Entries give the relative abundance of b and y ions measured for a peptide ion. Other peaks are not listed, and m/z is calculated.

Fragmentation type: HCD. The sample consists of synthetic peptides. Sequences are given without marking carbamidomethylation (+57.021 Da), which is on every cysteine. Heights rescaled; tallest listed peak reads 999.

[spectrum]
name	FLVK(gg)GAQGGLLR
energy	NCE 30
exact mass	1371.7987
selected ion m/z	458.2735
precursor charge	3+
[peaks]
175.119   160 = y1
229.658   10 = y4^2
258.169   20 = y5^2
261.160   430 = b2
288.203   160 = y2
322.198   30 = y6^2
360.228   40 = b3
401.287   60 = y3
458.309   270 = y4
507.296   400 = y9^2
515.330   999 = y5
556.830   340 = y10^2
602.366   40 = b4
613.372   30 = y11^2
643.389   260 = y6
659.388   20 = b5
714.426   100 = y7
730.425   60 = b6
771.447   689 = y8
1013.585   50 = y9

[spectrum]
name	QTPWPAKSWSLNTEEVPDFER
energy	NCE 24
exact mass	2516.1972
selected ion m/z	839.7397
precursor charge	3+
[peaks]
175.119   43 = y1
230.114   333 = b2
304.162   21 = y2
332.158   75 = y5^2
381.693   32 = y6^2
451.230   86 = y3
513.246   54 = b4
561.259   21 = y9^2
566.257   21 = y4
618.281   21 = y10^2
663.310   999 = y5
681.336   32 = b6
698.854   32 = b12^2
749.378   64 = b13^2
762.378   247 = y6
813.899   75 = b14^2
878.420   86 = b15^2
891.421   354 = y7
918.942   64 = y15^2
927.955   32 = b16^2
954.460   21 = y16^2
1002.987   677 = y17^2
1020.463   258 = y8
1096.026   43 = y18^2
1121.511   204 = y9
1144.553   870 = y19^2
1235.554   140 = y10
1282.658   21 = b11
1348.638   32 = y11
1435.670   11 = y12
1708.781   21 = y14

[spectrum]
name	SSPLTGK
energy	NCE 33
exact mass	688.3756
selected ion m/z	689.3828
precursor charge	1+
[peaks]
147.113   80 = y1
175.071   10 = b2
204.134   160 = y2
272.124   90 = b3
305.182   749 = y3
385.208   110 = b4
418.266   60 = y4
486.256   60 = b5
515.319   999 = y5
543.277   20 = b6
602.351   70 = y6

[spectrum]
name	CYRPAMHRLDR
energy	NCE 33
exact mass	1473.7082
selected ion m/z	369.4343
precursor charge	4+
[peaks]
175.119   999 = y1
232.802   50 = y5^3
240.605   40 = b3^2
280.169   90 = y4^2
290.146   80 = y2
324.101   10 = b2
332.512   100 = y8^3
348.699   460 = y5^2
384.545   320 = y9^3
403.230   210 = y3
414.219   400 = y6^2
438.900   729 = y10^3
449.737   420 = y7^2
480.202   60 = b3
498.264   699 = y8^2
593.292   30 = b9^2
648.292   20 = b5

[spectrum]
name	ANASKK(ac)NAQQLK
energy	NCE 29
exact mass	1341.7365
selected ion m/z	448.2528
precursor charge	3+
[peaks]
147.113   280 = y1
186.087   529 = b2
257.124   110 = b3
260.197   190 = y2
388.255   140 = y3
472.251   70 = b5
500.301   360 = y8^2
516.314   200 = y4
543.817   599 = y9^2
579.336   999 = y10^2
587.351   220 = y5
636.357   420 = y11^2
642.357   60 = b6
701.394   340 = y6
871.500   370 = y7
999.595   50 = y8
1086.627   30 = y9

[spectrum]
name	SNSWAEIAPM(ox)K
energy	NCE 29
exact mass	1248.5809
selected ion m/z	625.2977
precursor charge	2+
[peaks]
147.113   120 = y1
202.082   529 = b2
289.114   330 = b3
294.148   80 = y2
391.201   999 = y3
462.238   490 = y4
475.194   30 = b4
481.244   30 = y8^2
524.760   20 = y9^2
546.231   40 = b5
575.322   220 = y5
675.273   40 = b6
704.365   370 = y6
775.402   789 = y7
788.357   20 = b7
961.481   250 = y8
1048.513   280 = y9

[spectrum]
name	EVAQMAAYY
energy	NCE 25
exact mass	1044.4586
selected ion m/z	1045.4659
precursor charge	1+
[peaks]
229.118   80 = b2
300.155   100 = b3
345.145   90 = y2
416.182   20 = y3
428.214   350 = b4
487.219   30 = y4
559.254   400 = b5
618.259   100 = y5
630.292   709 = b6
701.329   999 = b7
746.318   100 = y6
817.355   50 = y7
864.392   519 = b8

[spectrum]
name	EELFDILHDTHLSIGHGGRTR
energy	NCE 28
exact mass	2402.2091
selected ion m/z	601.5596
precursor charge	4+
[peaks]
175.119   48 = y1
259.092   210 = b2
372.177   48 = b3
427.241   32 = y8^2
431.237   210 = y12^3
469.580   64 = y13^3
470.757   226 = y9^2
515.266   387 = y14^3
527.299   193 = y10^2
552.961   467 = y15^3
590.655   322 = y16^3
595.829   48 = y11^2
628.998   886 = y17^3
646.353   129 = y12^2
678.021   999 = y18^3
703.866   210 = y13^2
715.715   644 = y19^3
758.729   48 = y20^3
772.395   290 = y14^2
828.938   113 = y15^2
832.420   48 = b14^2
942.993   48 = y17^2

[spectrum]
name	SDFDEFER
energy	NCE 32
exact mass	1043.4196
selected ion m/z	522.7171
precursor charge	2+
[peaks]
175.119   200 = y1
203.066   340 = b2
304.162   90 = y2
350.135   40 = b3
421.688   40 = y6^2
451.230   330 = y3
465.162   10 = b4
580.273   669 = y4
695.299   999 = y5
842.368   879 = y6
957.395   120 = y7

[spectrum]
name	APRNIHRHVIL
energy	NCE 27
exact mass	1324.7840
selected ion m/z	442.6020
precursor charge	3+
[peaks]
132.102   60 = y1
245.186   70 = y2
423.246   40 = b7^2
491.776   529 = b8^2
541.310   999 = b9^2
597.852   240 = b10^2
627.881   20 = y10^2
637.414   20 = y5

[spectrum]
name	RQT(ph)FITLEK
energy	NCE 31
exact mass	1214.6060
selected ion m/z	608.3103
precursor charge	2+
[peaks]
147.113   999 = y1
276.155   759 = y2
285.167   310 = b2
363.670   20 = b5^2
389.239   370 = y3
414.194   200 = b6^2
466.181   170 = b3
490.287   539 = y4
603.371   110 = y5
613.249   100 = b4
726.333   509 = b5
750.440   480 = y6
827.381   210 = b6
940.465   190 = b7
1069.508   480 = b8

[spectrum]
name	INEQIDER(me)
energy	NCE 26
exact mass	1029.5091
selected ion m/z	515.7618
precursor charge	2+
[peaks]
189.135   160 = y1
228.134   519 = b2
318.177   190 = y2
337.677   20 = y5^2
357.177   240 = b3
402.198   40 = y6^2
433.204   509 = y3
459.220   200 = y7^2
485.235   110 = b4
546.288   639 = y4
598.320   30 = b5
674.347   500 = y5
803.389   999 = y6
917.432   539 = y7

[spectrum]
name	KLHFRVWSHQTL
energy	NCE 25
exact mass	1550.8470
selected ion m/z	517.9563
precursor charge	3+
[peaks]
132.102   169 = y1
233.150   554 = y2
242.186   108 = b2
341.711   31 = b5^2
361.208   92 = y3
379.245   31 = b3
498.267   31 = y4
527.801   31 = b8^2
585.299   31 = y5
587.312   200 = y9^2
596.330   738 = b9^2
655.841   784 = y10^2
660.360   999 = b10^2
710.883   138 = b11^2
712.383   538 = y11^2

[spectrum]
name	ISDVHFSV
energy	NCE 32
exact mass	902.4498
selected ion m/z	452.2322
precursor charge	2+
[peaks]
118.086   170 = y1
201.123   310 = b2
205.118   240 = y2
276.642   30 = b5^2
316.150   70 = b3
350.177   20 = b6^2
415.219   10 = b4
489.246   889 = y4
552.278   130 = b5
588.314   460 = y5
699.346   30 = b6
703.341   240 = y6
786.378   20 = b7
790.373   999 = y7